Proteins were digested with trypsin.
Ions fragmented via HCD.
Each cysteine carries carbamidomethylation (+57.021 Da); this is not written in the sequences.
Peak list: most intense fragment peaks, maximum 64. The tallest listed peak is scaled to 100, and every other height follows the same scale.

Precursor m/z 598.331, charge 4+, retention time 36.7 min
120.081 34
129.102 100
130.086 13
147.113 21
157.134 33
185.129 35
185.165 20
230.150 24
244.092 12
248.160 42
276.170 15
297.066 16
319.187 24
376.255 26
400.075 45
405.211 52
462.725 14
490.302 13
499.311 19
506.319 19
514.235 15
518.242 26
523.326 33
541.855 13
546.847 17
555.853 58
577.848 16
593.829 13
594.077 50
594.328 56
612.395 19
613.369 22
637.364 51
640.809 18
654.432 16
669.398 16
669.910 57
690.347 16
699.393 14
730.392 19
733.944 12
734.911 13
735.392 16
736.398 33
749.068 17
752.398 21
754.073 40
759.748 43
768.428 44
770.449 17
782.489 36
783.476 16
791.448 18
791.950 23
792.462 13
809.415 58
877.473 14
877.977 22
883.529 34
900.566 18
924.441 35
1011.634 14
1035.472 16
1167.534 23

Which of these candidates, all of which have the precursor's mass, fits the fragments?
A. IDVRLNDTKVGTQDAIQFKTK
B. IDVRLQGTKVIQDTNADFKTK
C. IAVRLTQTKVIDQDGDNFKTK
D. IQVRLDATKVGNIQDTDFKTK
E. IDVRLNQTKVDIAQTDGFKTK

C - IAVRLTQTKVIDQDGDNFKTK. b and y ions matched: 5 for A, 5 for B, 27 for C, 5 for D and 5 for E.

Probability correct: 99%
Matched peaks:
120.081  imm(F)
129.102  y(1)-H2O
130.086  y(1)-NH3
147.113  y(1)
157.134  a(2)
185.129  b(2)
230.150  y(2)-H2O
244.092  internal DQ
248.160  y(2)
276.170  internal FK
319.187  y(5)^2
376.255  y(3)
405.211  y(7)^2
462.725  y(8)^2
506.319  b(9)^2
518.242  y(9)-NH3^2
523.326  y(4)
546.847  b(10)-H2O^2
555.853  b(10)^2
593.829  prec-H2O^4
594.077  prec-NH3^4
594.328  prec-NH3^4 iso1
612.395  b(11)^2
637.364  y(5)
640.809  y(11)^2
654.432  b(6)
669.910  b(12)^2
690.347  y(12)^2
733.944  b(13)^2
752.398  y(6)
759.748  y(20)^3
782.489  b(7)
791.448  b(14)^2
791.950  b(14)^2 iso1
809.415  y(7)
877.473  b(16)^2
877.977  b(16)^2 iso1
883.529  b(8)
924.441  y(8)
1011.634  b(9)
1035.472  y(9)-NH3
1167.534  y(10)